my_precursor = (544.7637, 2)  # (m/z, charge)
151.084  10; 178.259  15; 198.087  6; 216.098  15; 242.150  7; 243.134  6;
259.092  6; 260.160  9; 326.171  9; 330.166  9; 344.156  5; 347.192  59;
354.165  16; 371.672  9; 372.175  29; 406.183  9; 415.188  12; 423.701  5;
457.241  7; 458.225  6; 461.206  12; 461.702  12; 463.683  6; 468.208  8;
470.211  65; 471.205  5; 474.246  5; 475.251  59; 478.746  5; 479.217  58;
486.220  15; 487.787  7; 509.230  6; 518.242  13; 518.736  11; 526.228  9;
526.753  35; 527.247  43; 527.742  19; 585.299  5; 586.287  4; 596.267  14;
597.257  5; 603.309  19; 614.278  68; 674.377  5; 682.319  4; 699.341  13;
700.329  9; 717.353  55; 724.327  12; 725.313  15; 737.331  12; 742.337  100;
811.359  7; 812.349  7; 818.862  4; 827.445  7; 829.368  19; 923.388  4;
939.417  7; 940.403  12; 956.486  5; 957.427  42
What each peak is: 742.337 b6 | 614.278 b5 | 475.251 y4 | 347.192 y3 | 717.353 y6 | 957.427 b8 | 372.175 b3 | 603.309 y5 | 829.368 b7 | 354.165 b3-H2O | 486.220 b4 | 216.098 internal QS | 725.313 b6-NH3 | 596.267 b5-H2O | 699.341 y6-H2O | 940.403 b8-NH3 | 724.327 b6-H2O | 700.329 y6-NH3 | 330.166 y3-NH3 | 260.160 y2 | 468.208 b4-H2O | 812.349 b7-NH3 | 939.417 b8-H2O | 242.150 y2-H2O | 457.241 y4-H2O | 811.359 b7-H2O | 458.225 y4-NH3 | 243.134 y2-NH3 | 259.092 b2 | 198.087 internal QS-H2O | 585.299 y5-H2O | 597.257 b5-NH3 | 344.156 internal QQS | 586.287 y5-NH3
First choice: EEINQQSQL
Estimated confidence: 0.99
Alternatives: nothing close
PTMs: none | Molecular formula: C44H73N13O19 | Calculated mass: 1087.5146 Da | Matched intensity: 62% | Backbone bonds with an ion: 7 of 8 | Protein: Kinesin-1 heavy chain (KIF5B, P33176) | Taxon: Homo sapiens | Precursor neutral mass: 1087.513 Da | Order not shown by the fragments: none

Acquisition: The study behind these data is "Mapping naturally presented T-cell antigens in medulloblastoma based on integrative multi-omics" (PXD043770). The sample derives from Homo sapiens. Sample conditions: material: brain tumor tissue; clinical group: medulloblastoma; extract: HLA class I immunoprecipitation (W6/32). Enzyme field: none; sample not digested. MS instrument: Orbitrap Fusion Lumos | fragmentation: CID.